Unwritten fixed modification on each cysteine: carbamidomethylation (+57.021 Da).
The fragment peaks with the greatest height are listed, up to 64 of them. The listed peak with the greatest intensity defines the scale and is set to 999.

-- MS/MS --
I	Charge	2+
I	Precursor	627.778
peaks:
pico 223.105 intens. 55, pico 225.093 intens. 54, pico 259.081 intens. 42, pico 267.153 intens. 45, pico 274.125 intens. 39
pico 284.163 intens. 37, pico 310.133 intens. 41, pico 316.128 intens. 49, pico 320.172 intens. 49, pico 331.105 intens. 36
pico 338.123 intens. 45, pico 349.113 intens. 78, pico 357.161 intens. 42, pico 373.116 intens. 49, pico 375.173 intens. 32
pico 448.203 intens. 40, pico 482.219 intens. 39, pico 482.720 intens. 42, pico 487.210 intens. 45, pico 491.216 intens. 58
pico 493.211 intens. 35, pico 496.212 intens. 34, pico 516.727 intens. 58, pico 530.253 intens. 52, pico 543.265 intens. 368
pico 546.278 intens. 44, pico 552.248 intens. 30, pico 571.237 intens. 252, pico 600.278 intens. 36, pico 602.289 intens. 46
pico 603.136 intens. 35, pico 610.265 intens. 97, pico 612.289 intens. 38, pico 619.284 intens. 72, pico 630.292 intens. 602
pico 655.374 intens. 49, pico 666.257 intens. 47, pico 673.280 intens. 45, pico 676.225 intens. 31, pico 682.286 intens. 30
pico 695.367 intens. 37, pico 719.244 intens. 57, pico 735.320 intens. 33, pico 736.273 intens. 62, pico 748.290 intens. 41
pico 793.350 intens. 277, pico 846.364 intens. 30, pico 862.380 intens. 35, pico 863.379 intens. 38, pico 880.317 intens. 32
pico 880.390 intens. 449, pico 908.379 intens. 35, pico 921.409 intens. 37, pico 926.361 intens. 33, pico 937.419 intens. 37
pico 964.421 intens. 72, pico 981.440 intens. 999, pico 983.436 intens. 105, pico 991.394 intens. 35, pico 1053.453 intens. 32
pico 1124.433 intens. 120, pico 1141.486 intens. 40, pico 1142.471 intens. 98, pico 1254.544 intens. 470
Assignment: LCTSYSHSGSR
Estimated confidence: 99%
Modifications: only the fixed ones
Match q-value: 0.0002
Protein: Golgi SNAP receptor complex member 1 (Gosr1, O88630)
Location: 33-43
Residues whose order the peaks leave open: H7-R11
Fragment matches:
m/z 274.125: b2
m/z 357.161: b3-H2O
m/z 375.173: b3
m/z 482.219: y9-H2O 2+
m/z 482.720: y9-H2O 2+ isotope
m/z 491.216: y9 2+
m/z 543.265: y5
m/z 571.237: y10 2+
m/z 612.289: y6-H2O
m/z 630.292: y6
m/z 793.350: y7
m/z 862.380: y8-H2O
m/z 863.379: y8-NH3
m/z 880.390: y8
m/z 964.421: y9-NH3
m/z 981.440: y9
m/z 1124.433: y10-NH3
m/z 1141.486: y10

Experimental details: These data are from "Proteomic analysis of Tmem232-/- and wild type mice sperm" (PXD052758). The biological material was derived from Mus musculus. Recorded for this sample: material: sperm from caudal epididymis; time: 8 weeks old; multiplexed genotypes: Tmem232 knockout and wild type. Proteolysis: trypsin. Measurements were performed with timsTOF Pro as the instrument. Charge deconvolution was applied to those fragments whose charge was readable.